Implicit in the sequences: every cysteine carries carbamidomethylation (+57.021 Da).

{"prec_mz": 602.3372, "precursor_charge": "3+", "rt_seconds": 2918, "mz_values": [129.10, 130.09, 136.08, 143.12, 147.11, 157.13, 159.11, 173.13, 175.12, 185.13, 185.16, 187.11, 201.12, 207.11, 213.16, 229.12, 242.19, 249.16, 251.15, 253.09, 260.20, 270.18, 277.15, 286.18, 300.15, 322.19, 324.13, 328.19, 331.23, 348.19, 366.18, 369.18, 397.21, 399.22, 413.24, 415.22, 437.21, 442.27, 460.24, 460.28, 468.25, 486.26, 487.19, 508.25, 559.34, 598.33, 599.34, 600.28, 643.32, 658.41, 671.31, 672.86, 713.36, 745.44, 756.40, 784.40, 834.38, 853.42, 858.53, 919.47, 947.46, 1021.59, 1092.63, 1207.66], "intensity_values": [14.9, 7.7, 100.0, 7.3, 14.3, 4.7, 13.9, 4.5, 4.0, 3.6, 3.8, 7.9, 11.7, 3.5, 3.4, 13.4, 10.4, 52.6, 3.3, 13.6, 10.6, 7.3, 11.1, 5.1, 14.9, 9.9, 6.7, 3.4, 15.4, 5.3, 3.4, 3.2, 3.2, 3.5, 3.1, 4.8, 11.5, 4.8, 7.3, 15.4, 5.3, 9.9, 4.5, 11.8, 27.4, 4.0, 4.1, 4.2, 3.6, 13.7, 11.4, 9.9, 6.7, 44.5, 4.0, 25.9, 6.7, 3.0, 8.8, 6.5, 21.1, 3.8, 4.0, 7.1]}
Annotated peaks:
y1-H2O+: 129.10
y1-NH3+: 130.09
Imm-Y: 136.08
y1+: 147.11
internal IA-CO: 157.13
internal SV-CO: 159.11
internal IS-CO: 173.13
internal IA: 185.13
internal SV: 187.11
internal IS: 201.12
internal VE: 229.12
y2-H2O+: 242.19
a2+: 249.16
internal LH: 251.15
internal HD: 253.09
y2+: 260.20
b2+: 277.15
internal SVV: 286.18
internal VEA: 300.15
internal ALH: 322.19
internal HDA: 324.13
internal VVE: 328.19
y3+: 331.23
b3+: 348.19
internal LHD: 366.18
internal VVEA: 399.22
internal VEAL: 413.24
internal SVVE: 415.22
internal ALHD: 437.21
y4-H2O+: 442.27
y4+: 460.28
internal HDAY: 487.19
y5+: 559.34
b5+: 598.33
y6+: 658.41
y12++: 672.86
b6+: 713.36
y7+: 745.44
y14-NH3++: 756.40
b7+: 784.40
y8+: 858.53
a8+: 919.47
b8+: 947.46
y9+: 1021.59
y10+: 1092.63
y11+: 1207.66
Call: YIALHDAYISVVEALK [99%]
PTMs: none
Formula: C85H133N19O24
Matched intensity: 85%
Bonds covered: 14 of 15
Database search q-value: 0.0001
Organism: Roseburia intestinalis
Observed mass: 1803.990 Da
Order taken from the database: Y1-I2

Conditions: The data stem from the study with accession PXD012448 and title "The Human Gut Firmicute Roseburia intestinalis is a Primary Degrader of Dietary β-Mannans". Taxon: Roseburia intestinalis L1-82. Experimental condition: strain: L1-82; genome: PRJNA30005; medium: YCFA with 0.5% glucose; time: mid-exponential phase. Protein cleavage by trypsin. These are HCD spectra acquired on Q Exactive.